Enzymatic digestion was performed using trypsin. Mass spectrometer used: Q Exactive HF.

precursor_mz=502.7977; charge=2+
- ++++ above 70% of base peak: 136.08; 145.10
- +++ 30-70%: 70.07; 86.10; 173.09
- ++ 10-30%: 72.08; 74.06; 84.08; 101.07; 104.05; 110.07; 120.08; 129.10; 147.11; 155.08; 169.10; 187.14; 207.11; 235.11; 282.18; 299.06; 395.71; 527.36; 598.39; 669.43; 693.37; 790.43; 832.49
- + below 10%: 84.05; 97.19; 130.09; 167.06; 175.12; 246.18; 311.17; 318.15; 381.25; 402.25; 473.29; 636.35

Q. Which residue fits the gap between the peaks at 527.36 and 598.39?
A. The residue matching the gap of 71.03 is alanine (A), residue mass 71.04.

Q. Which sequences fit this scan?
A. TAYAAPAIVK, 99%

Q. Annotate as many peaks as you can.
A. 70.07: Imm-P, 72.08: Imm-V, 74.06: a1, 84.08: Imm-K-NH3, 86.10: Imm-L/I, 129.10: y1-H2O, 130.09: y1-NH3, 136.08: Imm-Y, 145.10: a2, 147.11: y1, 155.08: b2-H2O, 169.10: AP internal, 173.09: b2, 207.11: AY-CO internal, 235.11: AY internal, 246.18: y2, 282.18: PAI internal, 311.17: AAPA internal, 318.15: b3-H2O, 381.25: PAIV internal, 527.36: y5, 598.39: y6, 669.43: y7, 832.49: y8